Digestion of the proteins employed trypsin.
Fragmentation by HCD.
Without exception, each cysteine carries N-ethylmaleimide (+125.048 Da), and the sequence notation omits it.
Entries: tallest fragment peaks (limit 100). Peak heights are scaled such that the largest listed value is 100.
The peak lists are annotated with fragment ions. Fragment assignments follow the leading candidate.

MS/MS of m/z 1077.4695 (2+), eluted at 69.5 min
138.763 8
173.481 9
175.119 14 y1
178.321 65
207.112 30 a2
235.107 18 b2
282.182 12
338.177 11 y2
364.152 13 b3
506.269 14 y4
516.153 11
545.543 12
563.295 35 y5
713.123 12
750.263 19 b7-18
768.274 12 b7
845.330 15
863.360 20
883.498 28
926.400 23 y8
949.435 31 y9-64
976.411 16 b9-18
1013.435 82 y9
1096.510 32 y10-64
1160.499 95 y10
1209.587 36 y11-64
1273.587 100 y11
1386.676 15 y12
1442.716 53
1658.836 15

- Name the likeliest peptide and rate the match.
  SFESDDSILFSSM[Oxidation]EGPAYR - 99%